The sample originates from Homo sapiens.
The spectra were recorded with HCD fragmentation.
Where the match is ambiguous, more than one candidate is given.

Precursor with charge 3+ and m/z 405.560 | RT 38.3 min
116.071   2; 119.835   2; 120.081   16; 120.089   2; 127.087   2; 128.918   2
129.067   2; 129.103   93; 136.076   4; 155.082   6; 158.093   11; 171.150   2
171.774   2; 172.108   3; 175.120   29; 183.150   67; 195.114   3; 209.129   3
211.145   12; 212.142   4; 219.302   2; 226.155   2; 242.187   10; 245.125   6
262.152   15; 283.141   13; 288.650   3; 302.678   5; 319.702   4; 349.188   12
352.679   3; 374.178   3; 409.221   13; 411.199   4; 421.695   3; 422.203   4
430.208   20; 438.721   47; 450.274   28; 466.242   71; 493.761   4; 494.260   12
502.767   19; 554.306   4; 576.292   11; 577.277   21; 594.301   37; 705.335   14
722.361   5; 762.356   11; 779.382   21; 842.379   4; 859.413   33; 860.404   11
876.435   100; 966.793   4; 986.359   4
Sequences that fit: {"PIKPGQQGFSR": "firm"}
Mods: none | Formula: C54H87N17O15 | Backbone bonds with an ion: 9 of 10 | Protein: Ena/VASP-like protein (EVL, Q9UI08) | Position in protein: 25-35 | Measured neutral mass: 1213.658 Da | Order not shown by the fragments: P1-I2
Peak identities:
120.08 immonium F
127.09 internal PG-CO
155.08 internal PG
158.09 y1-NH3
175.12 y1
183.15 a2
211.15 b2
226.16 internal KP
242.19 internal IK
245.13 y2-NH3
262.15 y2
283.14 internal PGQ
288.65 y5-H2O^2
302.68 b6-NH3^2
352.68 y6-H2O^2
409.22 y3
411.20 internal PGQQ
430.21 y8-NH3^2
438.72 y8^2
466.24 y4
493.76 y9-H2O^2
494.26 y9-NH3^2
502.77 y9^2
576.29 y5-H2O
577.28 y5-NH3
594.30 y5
705.34 y6-NH3
722.36 y6
762.36 y7-NH3
779.38 y7
859.41 y8-NH3
876.44 y8